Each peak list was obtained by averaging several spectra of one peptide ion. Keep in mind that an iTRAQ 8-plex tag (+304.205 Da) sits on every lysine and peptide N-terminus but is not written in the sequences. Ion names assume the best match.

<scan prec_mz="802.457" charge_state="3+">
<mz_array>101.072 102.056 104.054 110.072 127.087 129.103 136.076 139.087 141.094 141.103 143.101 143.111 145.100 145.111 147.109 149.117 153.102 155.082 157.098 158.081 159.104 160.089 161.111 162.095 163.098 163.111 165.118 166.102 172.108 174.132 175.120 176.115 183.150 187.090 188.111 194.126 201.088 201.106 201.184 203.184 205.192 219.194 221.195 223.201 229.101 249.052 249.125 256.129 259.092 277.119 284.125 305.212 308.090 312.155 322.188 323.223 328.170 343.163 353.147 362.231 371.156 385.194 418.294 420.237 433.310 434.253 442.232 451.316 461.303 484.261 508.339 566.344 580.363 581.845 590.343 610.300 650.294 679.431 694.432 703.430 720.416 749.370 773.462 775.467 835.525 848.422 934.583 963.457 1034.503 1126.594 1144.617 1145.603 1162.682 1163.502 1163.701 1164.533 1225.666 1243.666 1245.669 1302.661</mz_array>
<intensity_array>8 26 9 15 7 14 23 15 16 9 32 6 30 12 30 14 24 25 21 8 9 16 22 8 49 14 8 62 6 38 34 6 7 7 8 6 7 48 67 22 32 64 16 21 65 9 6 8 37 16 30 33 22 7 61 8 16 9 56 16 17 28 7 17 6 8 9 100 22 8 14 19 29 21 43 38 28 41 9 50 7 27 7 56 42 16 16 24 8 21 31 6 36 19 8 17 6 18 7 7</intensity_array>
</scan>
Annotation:
ion	m/z
Imm-E	102.056
Imm-M	104.054
internal-PGE	284.125
whole tag	305.212
internal-VPM	328.170
b(1)	362.231
internal-PGES	371.156
internal-PMVG	385.194
a(2)	433.310
y(1)	451.316
b(2)	461.303
internal-PMVGV	484.261
y(2)	580.363
y(8)++	581.845
b(3)	590.343
y(3)	679.431
b(4)	703.430
y(5)	835.525
y(6)	934.583
b(9)-H2O	1126.594
b(9)	1144.617
b(9) M+1	1145.603
y(8)	1162.682
y(8) M+1	1163.701
b(10)-H2O	1225.666
b(10)	1243.666
Rank 1: GVELAPGESVPMVGVVEK
Probability correct: 99%
Also possible: n/a
Chemical formula: C93[13C]14H181N25[15N]2O32S
Share of listed intensity explained: 31%
Cleavages seen: 11 of 17
Taxon: Escherichia coli
Stretches of unproven order: A5-S9, P11-M12, G14-V15

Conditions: The sample material stems from Escherichia coli. MS2 fragmentation method: HCD.